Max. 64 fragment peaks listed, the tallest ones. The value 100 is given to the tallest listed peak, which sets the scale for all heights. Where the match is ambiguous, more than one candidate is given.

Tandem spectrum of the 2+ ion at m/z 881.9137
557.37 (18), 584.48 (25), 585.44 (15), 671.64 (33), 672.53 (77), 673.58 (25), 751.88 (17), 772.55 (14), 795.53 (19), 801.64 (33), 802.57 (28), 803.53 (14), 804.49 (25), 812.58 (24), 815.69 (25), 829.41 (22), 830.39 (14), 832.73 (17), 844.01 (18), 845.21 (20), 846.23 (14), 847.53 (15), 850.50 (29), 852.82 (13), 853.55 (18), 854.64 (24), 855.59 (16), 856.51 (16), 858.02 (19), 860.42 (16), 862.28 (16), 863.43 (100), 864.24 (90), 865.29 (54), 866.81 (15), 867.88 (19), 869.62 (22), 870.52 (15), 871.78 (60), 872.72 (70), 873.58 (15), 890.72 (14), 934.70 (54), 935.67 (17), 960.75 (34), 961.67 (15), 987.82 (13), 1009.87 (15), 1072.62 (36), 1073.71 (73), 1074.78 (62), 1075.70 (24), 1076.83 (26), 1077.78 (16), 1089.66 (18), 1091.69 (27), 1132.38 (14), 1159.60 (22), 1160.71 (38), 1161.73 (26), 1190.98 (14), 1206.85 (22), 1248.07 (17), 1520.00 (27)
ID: NLGDDSNIYVDPTDPK
How sure: very likely
Share of listed intensity explained: 30%
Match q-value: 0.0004
Protein: Uncharacterized protein (SELMODRAFT_83381, D8R139)
Residues: 211-226
Taxon: Selaginella moellendorffii
Order taken from the database: N1-S6, N7-I8, Y9-V10, P12-K16
Annotated peaks: y5+ = 557.37 | y6+ = 672.53 | y8+ = 934.70 | y10+ = 1161.73 | b8+ = 829.41 | b10+ = 1091.69 | b6-H2O+ = 584.48 | b8-NH3+ = 812.58 | b10-H2O+ = 1073.71 | precursor-H2O++ = 872.72 | y6+ isotope = 673.58 | b8+ isotope = 830.39 | y8+ isotope = 935.67 | b10-H2O+ isotope = 1074.78

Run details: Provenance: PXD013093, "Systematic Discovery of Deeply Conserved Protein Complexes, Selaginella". The sample under study is from Selaginella moellendorffii. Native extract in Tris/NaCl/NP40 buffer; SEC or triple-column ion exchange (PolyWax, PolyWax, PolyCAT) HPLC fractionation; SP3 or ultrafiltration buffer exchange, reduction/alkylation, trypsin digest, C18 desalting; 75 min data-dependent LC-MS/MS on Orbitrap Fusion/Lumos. Conditions of this sample: run type: fraction series; material: green tissue; extract: native protein extract, size exclusion chromatography; fraction: SEC fraction 05. The proteins were cleaved with trypsin. Instrument = Orbitrap Fusion Lumos. Fragment masses are of low resolution, good to about 0.5 m/z.